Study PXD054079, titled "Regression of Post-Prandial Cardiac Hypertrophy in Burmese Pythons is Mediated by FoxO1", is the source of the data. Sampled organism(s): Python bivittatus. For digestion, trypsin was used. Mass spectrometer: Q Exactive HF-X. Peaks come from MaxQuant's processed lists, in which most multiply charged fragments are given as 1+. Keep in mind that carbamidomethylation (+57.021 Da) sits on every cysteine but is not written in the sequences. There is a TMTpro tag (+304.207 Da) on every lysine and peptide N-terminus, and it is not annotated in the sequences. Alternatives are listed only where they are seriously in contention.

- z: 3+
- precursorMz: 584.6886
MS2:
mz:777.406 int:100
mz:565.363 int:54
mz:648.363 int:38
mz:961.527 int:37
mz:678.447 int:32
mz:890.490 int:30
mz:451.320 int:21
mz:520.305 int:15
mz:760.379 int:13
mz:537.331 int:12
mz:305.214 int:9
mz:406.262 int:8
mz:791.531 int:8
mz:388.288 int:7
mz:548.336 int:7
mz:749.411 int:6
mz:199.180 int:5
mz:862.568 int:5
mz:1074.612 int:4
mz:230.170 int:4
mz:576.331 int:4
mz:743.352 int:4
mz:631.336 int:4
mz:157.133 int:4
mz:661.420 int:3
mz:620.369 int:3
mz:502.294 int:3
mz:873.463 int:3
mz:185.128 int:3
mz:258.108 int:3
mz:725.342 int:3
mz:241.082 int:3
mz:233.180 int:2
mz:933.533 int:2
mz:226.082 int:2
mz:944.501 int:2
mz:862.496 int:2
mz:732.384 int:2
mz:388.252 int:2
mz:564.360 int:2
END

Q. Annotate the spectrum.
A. 157.133 [internal LA-CO] | 185.128 [internal LA] | 258.108 [internal QE] | 305.214 [tag ion] | 406.262 [b1] | 451.320 [y1] | 502.294 [b2-H2O] | 520.305 [b2] | 548.336 [y2-NH3] | 565.363 [y2] | 620.369 [a3] | 631.336 [b3-NH3] | 648.363 [b3] | 661.420 [y3-NH3] | 678.447 [y3] | 749.411 [a4] | 760.379 [b4-NH3] | 777.406 [b4] | 791.531 [y4] | 862.496 [a5] | 862.568 [y5] | 873.463 [b5-NH3] | 890.490 [b5] | 933.533 [a6] | 944.501 [b6-NH3] | 961.527 [b6] | 1074.612 [b7]

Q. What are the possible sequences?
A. TNQELAIINK
Conf.: confident, 99%

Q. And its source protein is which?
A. Annexin (ANXA2, A0A9F2WG30), residues 137 to 146.